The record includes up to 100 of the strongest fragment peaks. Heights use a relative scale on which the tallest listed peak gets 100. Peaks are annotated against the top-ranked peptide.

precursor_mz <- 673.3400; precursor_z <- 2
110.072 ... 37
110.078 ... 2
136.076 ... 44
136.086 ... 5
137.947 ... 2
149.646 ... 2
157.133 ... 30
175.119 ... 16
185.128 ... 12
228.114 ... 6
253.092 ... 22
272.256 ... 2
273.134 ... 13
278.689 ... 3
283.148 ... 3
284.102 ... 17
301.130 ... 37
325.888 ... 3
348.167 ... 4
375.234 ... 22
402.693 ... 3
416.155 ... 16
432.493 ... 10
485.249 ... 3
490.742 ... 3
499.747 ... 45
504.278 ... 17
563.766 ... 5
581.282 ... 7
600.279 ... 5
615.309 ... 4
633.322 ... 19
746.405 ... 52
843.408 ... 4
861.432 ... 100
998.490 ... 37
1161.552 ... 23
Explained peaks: y1 +R 175.119, y3 +SI 375.234, y4 +Q[+0.9840] 504.278, y5 +E 633.322, y6 +L 746.405, y7 +D 861.432, y8 +H 998.490, y8^2 499.747, y9 +Y 1161.552, y9^2 581.282, b2 +AI 185.128, b4 +YH 485.249, b5 +D 600.279, y5-18 615.309, y8-18^2 490.742, a2 157.133, internal HD 253.092, internal YH-28 273.134, internal YH 301.130, internal YHD 416.155, H immonium 110.072, Y immonium 136.076
Leading candidate: AIYHDLEQ[+0.9840]SIR, probability 99%
Mods: deamidation on Q8 | Molecular formula: C59H92N16O20 | Precursor error: -1.4 ppm | Source protein: Protein kinase C and casein kinase substrate in neurons protein 2 (PACSIN2, Q9UNF0) | Order taken from the database: A1-I2, S9-I10

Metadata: The origin of the sample is Homo sapiens. Digestion: trypsin. The peptide ions were fragmented by HCD.